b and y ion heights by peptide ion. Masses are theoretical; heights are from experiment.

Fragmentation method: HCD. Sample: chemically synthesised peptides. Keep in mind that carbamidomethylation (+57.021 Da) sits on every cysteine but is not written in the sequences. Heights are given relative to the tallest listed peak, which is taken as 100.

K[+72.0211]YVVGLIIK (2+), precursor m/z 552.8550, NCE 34
147.113: 31 y1
260.197: 31 y2
272.197: 5 y5++
364.187: 42 b2
373.281: 19 y3
463.255: 32 b3
486.365: 6 y4
543.386: 35 y5
562.324: 3 b4
619.345: 2 b5
642.455: 53 y6
732.429: 11 b6
741.523: 100 y7
845.513: 4 b7
904.587: 42 y8

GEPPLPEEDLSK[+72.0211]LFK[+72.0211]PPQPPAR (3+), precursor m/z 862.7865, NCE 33
175.119: 5 y1
187.071: 2 b2
284.124: 2 b3
333.190: 4 y6++
343.209: 2 y3
381.177: 2 b4
381.716: 18 y7++
440.262: 17 y4
481.775: 1 y8++
494.261: 4 b5
568.320: 2 y5
665.373: 12 y6
762.426: 100 y7
849.399: 1 b8
961.493: 1 b16++
962.542: 16 y8
1077.510: 3 b10
1109.610: 16 y9
1164.542: 1 b11
1222.694: 6 y10
1364.658: 4 b12
1422.810: 1 y11
1477.742: 4 b13
1624.810: 3 b14

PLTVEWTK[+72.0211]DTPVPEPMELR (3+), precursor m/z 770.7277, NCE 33
175.119: 23 y1
211.144: 4 b2
288.203: 22 y2
323.173: 23 y5++
417.246: 6 y3
548.286: 12 y4
645.339: 100 y5
774.381: 2 y6
871.434: 2 y7
1068.532: 18 b18++

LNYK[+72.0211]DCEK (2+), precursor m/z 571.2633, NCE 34
147.113: 25 y1
228.134: 100 b2
276.155: 17 y2
296.160: 2 b4++
391.198: 14 b3
457.700: 3 y6++
591.314: 1 b4
706.341: 2 b5
914.392: 2 y6

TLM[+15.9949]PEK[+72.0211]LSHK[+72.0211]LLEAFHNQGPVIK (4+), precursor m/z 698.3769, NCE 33
147.113: 49 y1
215.139: 65 b2
260.197: 32 y2
298.171: 13 y8+++
362.174: 13 b3
446.754: 32 y8++
456.318: 9 y4
513.340: 14 y5
630.679: 8 y16+++
733.412: 11 y13++
755.441: 35 y7
778.094: 10 y19+++
810.444: 100 y20+++
833.470: 11 y14++
859.456: 12 y21+++
892.500: 24 y8
901.999: 13 y15++
945.515: 15 y16++
1039.568: 12 y9
1102.115: 19 y18++
1110.605: 16 y10
1166.637: 10 y19++
1239.648: 15 y11
1352.732: 16 y12